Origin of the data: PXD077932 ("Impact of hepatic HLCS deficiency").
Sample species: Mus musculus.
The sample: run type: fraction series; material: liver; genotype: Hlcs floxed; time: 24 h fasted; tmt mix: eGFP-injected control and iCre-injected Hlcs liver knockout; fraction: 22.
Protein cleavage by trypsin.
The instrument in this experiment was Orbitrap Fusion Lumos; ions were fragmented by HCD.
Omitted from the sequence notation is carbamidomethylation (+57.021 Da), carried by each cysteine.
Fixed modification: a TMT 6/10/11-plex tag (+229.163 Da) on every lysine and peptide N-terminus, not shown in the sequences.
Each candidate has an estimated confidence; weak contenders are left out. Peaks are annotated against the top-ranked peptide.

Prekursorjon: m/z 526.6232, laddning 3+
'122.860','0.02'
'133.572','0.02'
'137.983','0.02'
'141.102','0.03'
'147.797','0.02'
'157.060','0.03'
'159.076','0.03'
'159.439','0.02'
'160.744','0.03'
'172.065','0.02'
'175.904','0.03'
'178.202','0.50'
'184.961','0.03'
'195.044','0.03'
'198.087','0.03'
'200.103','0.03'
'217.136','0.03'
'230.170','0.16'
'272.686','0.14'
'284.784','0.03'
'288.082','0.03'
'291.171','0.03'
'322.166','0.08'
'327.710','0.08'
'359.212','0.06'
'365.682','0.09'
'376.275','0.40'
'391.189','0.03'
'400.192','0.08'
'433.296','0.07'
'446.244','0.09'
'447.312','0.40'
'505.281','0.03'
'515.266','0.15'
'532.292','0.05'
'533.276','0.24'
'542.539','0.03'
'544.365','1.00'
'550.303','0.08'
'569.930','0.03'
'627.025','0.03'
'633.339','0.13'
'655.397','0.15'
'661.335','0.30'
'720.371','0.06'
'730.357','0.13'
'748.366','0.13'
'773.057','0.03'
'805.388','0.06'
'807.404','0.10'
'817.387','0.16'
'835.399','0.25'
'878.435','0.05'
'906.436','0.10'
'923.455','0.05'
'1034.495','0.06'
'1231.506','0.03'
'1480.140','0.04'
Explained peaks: 159.076 [SA internal], 200.103 [AQ internal], 230.170 [intact tag], 272.686 [y3(2+)], 359.212 [b1], 376.275 [y1], 446.244 [b2], 447.312 [y2], 505.281 [a3], 515.266 [b3-H2O], 533.276 [b3], 544.365 [y3], 633.339 [a4], 655.397 [y4-NH3], 661.335 [b4], 720.371 [a5], 730.357 [b5-H2O], 748.366 [b5], 807.404 [a6], 817.387 [b6-H2O], 835.399 [b6], 878.435 [a7], 906.436 [b7], 1034.495 [b8]
Best match: ESSQSSAQPAK
Estimated confidence: 0.99
PTMs: only the fixed ones | Formula: C60[13C]8H114N16[15N]2O24 | Precursor mass error: +1.0 ppm | Share of listed intensity explained: 71% | Bonds covered: 10 of 10 | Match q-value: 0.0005 | Source protein: DNA/RNA-binding protein KIN17 (Kin, Q8K339) | Protein's organism: Mus musculus | Neutral mass: 1576.848 Da